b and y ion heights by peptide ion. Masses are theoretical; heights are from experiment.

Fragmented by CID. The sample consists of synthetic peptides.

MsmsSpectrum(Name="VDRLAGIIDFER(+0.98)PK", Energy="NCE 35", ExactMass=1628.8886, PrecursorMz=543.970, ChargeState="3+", mzs=[953.54, 905.47, 838.51, 792.39, 765.92, 742.40, 725.43, 708.40, 693.87, 677.36, 630.35, 615.33, 612.35, 573.81, 555.32, 550.81, 538.29, 530.29, 509.78, 484.29, 477.27, 453.24, 419.76, 401.25, 396.70, 371.20, 363.22, 339.18, 244.17, 215.10, 201.13], intensities=[8, 12, 17, 94, 9, 6, 89, 10, 32, 58, 5, 37, 7, 8, 6, 3, 4, 100, 8, 7, 84, 48, 62, 27, 19, 3, 25, 15, 12, 2, 6], ann=["b9", "y7", "b8", "y6", "y13++", "b13++", "b7", "y12++", "b12++", "y5", "y11++", "b11++", "b6", "y10++", "b5", "b10++", "y9++", "y4", "y8++", "b4", "b9++", "y7++", "b8++", "y3", "y6++", "b3", "b7++", "y5++", "y2", "b2", "y3++"])

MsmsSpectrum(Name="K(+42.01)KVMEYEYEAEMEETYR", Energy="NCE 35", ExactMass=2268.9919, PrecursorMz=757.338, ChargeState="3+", mzs=[1442.65, 1320.54, 1313.61, 1242.57, 1157.48, 1113.53, 1050.45, 1048.45, 1028.44, 986.40, 966.92, 957.40, 950.47, 936.87, 916.39, 871.35, 851.87, 828.36, 821.42, 806.83, 787.35, 725.30, 721.83, 697.32, 660.77, 658.36, 657.31, 621.79, 579.24, 568.27, 557.27, 529.32, 514.72, 479.20, 475.74, 439.23, 414.68, 411.21, 398.28, 338.18, 299.21, 284.64, 265.16], intensities=[4, 4, 7, 12, 12, 13, 2, 36, 46, 3, 100, 63, 27, 1, 73, 2, 95, 79, 11, 5, 63, 20, 88, 91, 21, 22, 71, 43, 6, 71, 25, 6, 7, 2, 5, 39, 7, 2, 3, 37, 4, 2, 2], ann=["b11", "y10", "b10", "b9", "y9", "b8", "y16++", "b16++", "y8", "y15++", "b15++", "y7", "b7", "y14++", "b14++", "y13++", "b13++", "y6", "b6", "y12++", "b12++", "y11++", "b11++", "y5", "y10++", "b5", "b10++", "b9++", "y9++", "y4", "b8++", "b4", "y8++", "y7++", "b7++", "y3", "y6++", "b6++", "b3", "y2", "b2", "y4++", "b4++"])

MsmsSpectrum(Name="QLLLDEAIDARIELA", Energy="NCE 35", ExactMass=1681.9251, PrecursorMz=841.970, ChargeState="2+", mzs=[1480.80, 1441.79, 1351.76, 1328.71, 1238.67, 1215.62, 1100.59, 1082.57, 1011.54, 971.55, 900.51, 896.51, 797.45, 787.43, 783.42, 777.94, 740.90, 721.40, 712.39, 676.38, 672.40, 664.86, 619.84, 608.31, 601.37, 583.34, 550.80, 486.28, 468.32, 445.27, 394.22, 355.23], intensities=[12, 8, 12, 13, 13, 15, 13, 10, 27, 13, 27, 17, 100, 82, 57, 22, 90, 10, 23, 12, 28, 10, 12, 3, 30, 17, 7, 7, 5, 10, 3, 8], ann=["b13", "y13", "b12", "y12", "b11", "y11", "y10", "b10", "b9", "y9", "y8", "b8", "b14++", "y7", "b7", "y14++", "b13++", "y13++", "b6", "b12++", "y6", "y12++", "b11++", "y11++", "y5", "b5", "y10++", "y9++", "b4", "y4", "y7++", "b3"])

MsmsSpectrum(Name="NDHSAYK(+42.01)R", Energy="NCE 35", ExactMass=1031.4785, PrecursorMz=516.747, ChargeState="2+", mzs=[858.37, 803.42, 688.27, 666.36, 579.32, 508.29, 459.73, 454.17, 402.21, 367.14, 345.22, 290.17, 227.59, 175.12], intensities=[3, 6, 2, 40, 18, 100, 8, 6, 75, 14, 3, 18, 12, 2], ann=["b7", "y6", "b6", "y5", "y4", "y3", "y7++", "b4", "y6++", "b3", "y2", "y4++", "b4++", "y1"])

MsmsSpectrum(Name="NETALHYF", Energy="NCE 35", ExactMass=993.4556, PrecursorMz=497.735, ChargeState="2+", mzs=[880.42, 829.38, 751.38, 666.32, 650.33, 579.29, 529.26, 466.21, 440.71, 416.18, 415.20, 376.19, 345.14, 333.66, 329.15, 290.15, 244.09, 166.09], intensities=[2, 21, 100, 11, 26, 49, 7, 55, 17, 17, 57, 5, 11, 5, 14, 2, 42, 16], ann=["y7", "b7", "y6", "b6", "y5", "y4", "b5", "y3", "y7++", "b4", "b7++", "y6++", "b3", "b6++", "y2", "y4++", "b2", "y1"])

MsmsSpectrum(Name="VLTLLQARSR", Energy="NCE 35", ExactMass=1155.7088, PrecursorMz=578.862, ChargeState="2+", mzs=[982.60, 944.56, 895.57, 843.52, 739.47, 730.43, 668.43, 617.35, 540.38, 529.33, 491.81, 489.29, 472.79, 448.29, 427.29, 422.26, 418.25, 365.72, 314.21, 309.18, 262.15, 213.16, 175.12], intensities=[36, 17, 33, 11, 5, 29, 5, 29, 17, 63, 3, 21, 100, 3, 16, 21, 10, 10, 32, 5, 24, 29, 13], ann=["b9", "y8", "b8", "y7", "b7", "y6", "b6", "y5", "b5", "y9++", "b9++", "y4", "y8++", "b8++", "b4", "y7++", "y3", "y6++", "b3", "y5++", "y2", "b2", "y1"])